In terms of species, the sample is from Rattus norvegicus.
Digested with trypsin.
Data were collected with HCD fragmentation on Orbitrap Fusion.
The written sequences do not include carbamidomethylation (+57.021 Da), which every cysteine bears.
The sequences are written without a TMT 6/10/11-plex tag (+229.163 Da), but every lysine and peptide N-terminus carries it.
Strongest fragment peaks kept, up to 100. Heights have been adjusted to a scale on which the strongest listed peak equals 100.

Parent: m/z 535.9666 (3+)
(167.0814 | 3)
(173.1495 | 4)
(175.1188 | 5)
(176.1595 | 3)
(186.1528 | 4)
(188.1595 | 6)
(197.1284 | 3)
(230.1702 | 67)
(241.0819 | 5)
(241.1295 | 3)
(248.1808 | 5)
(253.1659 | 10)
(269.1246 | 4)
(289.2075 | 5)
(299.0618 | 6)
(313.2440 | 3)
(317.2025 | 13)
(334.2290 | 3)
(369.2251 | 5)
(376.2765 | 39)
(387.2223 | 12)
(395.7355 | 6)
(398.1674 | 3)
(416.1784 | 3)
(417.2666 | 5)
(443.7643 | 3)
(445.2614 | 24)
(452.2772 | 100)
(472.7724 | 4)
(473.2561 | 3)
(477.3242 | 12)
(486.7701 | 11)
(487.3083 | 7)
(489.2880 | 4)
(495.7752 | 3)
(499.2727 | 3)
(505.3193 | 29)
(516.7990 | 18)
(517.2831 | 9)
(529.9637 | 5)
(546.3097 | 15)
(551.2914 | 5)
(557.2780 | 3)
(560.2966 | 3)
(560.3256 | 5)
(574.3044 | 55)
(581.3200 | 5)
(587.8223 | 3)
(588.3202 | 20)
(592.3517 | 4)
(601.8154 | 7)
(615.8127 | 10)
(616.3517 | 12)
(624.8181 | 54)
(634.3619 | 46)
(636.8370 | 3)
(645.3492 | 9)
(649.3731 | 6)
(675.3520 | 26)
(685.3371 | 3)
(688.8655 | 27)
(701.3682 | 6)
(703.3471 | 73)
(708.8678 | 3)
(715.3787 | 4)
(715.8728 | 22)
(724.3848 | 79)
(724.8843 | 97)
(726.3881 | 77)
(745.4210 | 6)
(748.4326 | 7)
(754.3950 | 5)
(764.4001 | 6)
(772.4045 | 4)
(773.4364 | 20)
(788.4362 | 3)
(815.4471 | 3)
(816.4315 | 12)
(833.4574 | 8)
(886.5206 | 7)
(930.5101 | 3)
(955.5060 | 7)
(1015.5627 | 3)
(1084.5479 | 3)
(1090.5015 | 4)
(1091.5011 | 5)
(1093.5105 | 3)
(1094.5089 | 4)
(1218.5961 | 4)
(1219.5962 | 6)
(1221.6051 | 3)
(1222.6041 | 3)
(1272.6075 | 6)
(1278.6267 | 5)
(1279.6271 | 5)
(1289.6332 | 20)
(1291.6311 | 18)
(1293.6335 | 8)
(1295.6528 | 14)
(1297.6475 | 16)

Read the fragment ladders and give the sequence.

The precursor ion at m/z 535.9666 carries charge 3+, so its neutral mass is 1604.878 Da.

Start at 19.018 (water plus a proton) and follow the y series from the C-terminus:
y1 376.2765: +357.2587 = K(+229.16)
y2 505.3193: +129.0428 = E
y3 634.3619: +129.0426 = E
Spacing between the final y ion and MH+: 971.52 = an unread stretch

Take a proton (1.007) as the start and read the b series from the N-terminus:
b1 317.2025: +316.1952 = S with the terminal +229.16
b2 445.2614: +128.0589 = Q
b3 574.3044: +129.0430 = E
b4 703.3471: +129.0427 = E
b5 816.4315: +113.0844 = L/I

From b 816.4315, y 634.3619 and the neutral mass: 156.10 = R

Peptide: SQEELREEK | calculated mass: 1604.878 Da. Telling L from I takes more than these masses.

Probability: 99%
Fragment ions: tag ion at 230.1702, y2 2+ at 253.1659, a1 at 289.2075, b1 at 317.2025, y1 at 376.2765, y4-NH3 2+ at 387.2223, y4 2+ at 395.7355, a2 at 417.2666, y5-NH3 2+ at 443.7643, b2 at 445.2614, y5 2+ at 452.2772, b6 2+ at 486.7701, y2-H2O at 487.3083, y2 at 505.3193, y6 2+ at 516.7990, precursor-H2O 3+ at 529.9637, a3 at 546.3097, b7 2+ at 551.2914, b3-NH3 at 557.2780, b3 at 574.3044, y7 2+ at 581.3200, b8 2+ at 615.8127, y3-H2O at 616.3517, y3 at 634.3619, y8-NH3 2+ at 636.8370, y8 2+ at 645.3492, a4 at 675.3520, b4-H2O at 685.3371, b4 at 703.3471, y4-NH3 at 773.4364, a5 at 788.4362, b5 at 816.4315, y5-NH3 at 886.5206, b6-NH3 at 955.5060, y6-NH3 at 1015.5627, b7-NH3 at 1084.5479